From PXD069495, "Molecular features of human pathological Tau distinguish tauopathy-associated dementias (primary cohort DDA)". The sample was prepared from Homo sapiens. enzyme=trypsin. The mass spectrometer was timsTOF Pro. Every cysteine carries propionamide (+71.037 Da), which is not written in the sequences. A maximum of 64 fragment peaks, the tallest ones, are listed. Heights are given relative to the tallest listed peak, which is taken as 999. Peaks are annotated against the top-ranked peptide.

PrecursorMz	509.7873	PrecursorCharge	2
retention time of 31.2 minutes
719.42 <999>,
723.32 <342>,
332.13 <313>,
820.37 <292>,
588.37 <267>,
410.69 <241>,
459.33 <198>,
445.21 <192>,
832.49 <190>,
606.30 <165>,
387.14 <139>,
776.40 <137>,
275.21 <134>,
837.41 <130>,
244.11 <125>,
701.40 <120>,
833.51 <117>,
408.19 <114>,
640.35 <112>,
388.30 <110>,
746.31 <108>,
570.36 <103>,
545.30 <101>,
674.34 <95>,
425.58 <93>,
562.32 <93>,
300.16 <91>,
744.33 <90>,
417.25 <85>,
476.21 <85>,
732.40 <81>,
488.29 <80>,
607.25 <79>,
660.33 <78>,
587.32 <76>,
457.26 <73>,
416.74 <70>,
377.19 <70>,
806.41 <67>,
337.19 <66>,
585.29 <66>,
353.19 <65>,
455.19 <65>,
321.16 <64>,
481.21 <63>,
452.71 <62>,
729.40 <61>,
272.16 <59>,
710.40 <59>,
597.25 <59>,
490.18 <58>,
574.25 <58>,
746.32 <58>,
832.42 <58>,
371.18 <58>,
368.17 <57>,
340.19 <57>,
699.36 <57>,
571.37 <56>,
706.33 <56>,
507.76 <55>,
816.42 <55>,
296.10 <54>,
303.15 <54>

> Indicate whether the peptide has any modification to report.
Negative.

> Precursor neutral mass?
The value is 1017.560 Da, the product of (m/z − 1.00728) and 2.

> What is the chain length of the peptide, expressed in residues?
Its length is 9 residues.

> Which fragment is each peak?
m/z 272.16: a3
m/z 275.21: y2
m/z 300.16: b3
m/z 332.13: internal MEA
m/z 388.30: y3
m/z 445.21: internal AIME
m/z 459.33: y4
m/z 570.36: y5-H2O
m/z 588.37: y5
m/z 701.40: y6-H2O
m/z 719.42: y6
m/z 832.49: y7

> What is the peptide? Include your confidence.
1. DAIMEAIKK: 99%